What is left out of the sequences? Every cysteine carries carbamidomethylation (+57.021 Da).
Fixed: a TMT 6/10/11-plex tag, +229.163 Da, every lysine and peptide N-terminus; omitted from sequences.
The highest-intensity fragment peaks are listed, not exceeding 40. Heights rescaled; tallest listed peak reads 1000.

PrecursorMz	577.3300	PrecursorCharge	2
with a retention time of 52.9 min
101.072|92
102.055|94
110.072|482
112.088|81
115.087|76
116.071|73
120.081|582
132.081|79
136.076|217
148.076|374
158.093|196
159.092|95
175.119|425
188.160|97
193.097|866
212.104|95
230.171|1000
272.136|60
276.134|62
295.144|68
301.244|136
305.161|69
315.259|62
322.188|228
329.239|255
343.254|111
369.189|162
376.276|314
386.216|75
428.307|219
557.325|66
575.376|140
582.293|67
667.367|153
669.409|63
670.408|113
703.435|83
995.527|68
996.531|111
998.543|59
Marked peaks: 175.119 y1 +R, 322.188 y2 +F, 329.239 b1 +V, 428.307 b2 +V, 575.376 b3 +F, 703.435 b4 +Q, 158.093 y1-NH3, 305.161 y2-NH3, 301.244 a1, 101.072 Q immonium, 102.055 E immonium, 112.088 R-NH3 immonium, 120.081 F immonium, 230.171 cleaved tag
Call: VVFQEFR (confidence 0.90)
Modifications: only the fixed ones
Formula: C52[13C]4H85N12[15N]O13
Bonds covered: 6 of 6
Organism: Mus musculus

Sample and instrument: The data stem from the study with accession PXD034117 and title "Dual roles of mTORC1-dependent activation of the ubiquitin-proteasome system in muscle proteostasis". Material from Mus musculus was analysed. Sample conditions: material: skeletal muscle. The digestion used trypsin. Measured on Q Exactive HF.